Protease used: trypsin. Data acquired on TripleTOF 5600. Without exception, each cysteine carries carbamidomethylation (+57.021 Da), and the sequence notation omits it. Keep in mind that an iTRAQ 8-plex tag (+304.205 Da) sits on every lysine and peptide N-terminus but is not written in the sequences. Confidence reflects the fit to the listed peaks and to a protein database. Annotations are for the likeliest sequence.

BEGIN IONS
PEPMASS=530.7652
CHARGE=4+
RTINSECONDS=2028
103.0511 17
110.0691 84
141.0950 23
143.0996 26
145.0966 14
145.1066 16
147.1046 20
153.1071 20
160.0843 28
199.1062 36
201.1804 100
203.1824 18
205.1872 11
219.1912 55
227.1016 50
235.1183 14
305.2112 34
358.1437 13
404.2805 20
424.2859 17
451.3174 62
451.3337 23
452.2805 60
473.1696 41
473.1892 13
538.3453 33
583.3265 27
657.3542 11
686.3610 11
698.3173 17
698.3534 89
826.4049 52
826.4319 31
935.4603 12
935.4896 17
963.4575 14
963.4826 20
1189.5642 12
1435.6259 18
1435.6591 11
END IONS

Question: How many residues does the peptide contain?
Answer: Peptide length = 12 residues.

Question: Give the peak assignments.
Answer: 110.0691 -> immonium H, 305.2112 -> intact tag, 358.1437 -> internal-PEM, 424.2859 -> a1, 451.3174 -> y1, 452.2805 -> b1, 473.1696 -> internal-PEMD, 538.3453 -> y2, 583.3265 -> b2, 698.3534 -> b3, 826.4049 -> b4, 963.4575 -> b5, 1189.5642 -> b7, 1435.6259 -> b9

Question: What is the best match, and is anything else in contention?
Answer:
1) FMDQHPEMDFSK - 0.99

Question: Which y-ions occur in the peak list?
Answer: y1 and y2.

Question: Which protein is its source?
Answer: Nuclear migration protein nudC (Nudc, O35685), residues 317 to 328.

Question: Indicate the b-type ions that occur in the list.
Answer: b1, b2, b3, b4, b5, b7 and b9.

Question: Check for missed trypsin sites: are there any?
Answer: No site was missed.